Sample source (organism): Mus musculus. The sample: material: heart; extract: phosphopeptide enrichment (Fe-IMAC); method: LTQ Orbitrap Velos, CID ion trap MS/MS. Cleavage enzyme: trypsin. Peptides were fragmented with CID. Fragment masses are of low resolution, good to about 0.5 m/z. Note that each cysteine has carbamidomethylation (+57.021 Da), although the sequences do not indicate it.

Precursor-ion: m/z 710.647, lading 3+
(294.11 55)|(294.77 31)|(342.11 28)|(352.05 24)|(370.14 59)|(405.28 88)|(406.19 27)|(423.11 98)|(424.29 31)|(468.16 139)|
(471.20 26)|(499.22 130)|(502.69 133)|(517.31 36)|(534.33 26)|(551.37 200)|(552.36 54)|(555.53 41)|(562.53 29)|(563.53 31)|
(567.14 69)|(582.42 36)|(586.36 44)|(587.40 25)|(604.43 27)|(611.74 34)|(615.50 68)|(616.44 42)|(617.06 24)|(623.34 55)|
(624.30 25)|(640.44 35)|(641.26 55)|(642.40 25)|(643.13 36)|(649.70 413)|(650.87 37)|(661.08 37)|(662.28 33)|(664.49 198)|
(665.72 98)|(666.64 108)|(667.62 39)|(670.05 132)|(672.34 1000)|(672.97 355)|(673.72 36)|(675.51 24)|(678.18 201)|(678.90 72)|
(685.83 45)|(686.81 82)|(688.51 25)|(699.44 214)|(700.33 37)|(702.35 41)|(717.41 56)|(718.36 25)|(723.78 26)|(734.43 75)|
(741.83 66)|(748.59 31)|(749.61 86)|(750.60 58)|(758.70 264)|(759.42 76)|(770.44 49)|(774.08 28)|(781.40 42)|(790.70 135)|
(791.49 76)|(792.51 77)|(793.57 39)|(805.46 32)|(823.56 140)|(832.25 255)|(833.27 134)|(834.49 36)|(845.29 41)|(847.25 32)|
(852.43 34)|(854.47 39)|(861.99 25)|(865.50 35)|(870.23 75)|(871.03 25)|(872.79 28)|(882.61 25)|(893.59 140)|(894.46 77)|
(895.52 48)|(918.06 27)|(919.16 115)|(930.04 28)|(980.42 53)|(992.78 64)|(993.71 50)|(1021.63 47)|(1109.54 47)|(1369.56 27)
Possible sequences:
1) SS(+79.97)NVFSMFEQTQIQEFK (prob. 0.75)
2) S(+79.97)SNVFSMFEQTQIQEFK (prob. 0.25)
These differ only in where the modification sits.
Annotation for the leading candidate:
  649.70 y10^2
  758.70 y12^2
  832.25 y13^2
  678.18 prec-H3PO4^3
  551.37 y4
  664.49 y5
  893.59 y7
  468.16 b4
  790.70 b13^2
  670.05 b11^2
  919.16 b15^2
  423.11 y3
  405.28 y3-H2O
  749.61 y12-H2O^2
  894.46 y7+i
  792.51 y6
  370.14 b4-H3PO4
  294.11 y2
  552.36 y4+i
  980.42 b8
  1109.54 b9
  1021.63 y8
  702.35 b6
  793.57 y6+i
  517.31 b5-H3PO4
  424.29 y3+i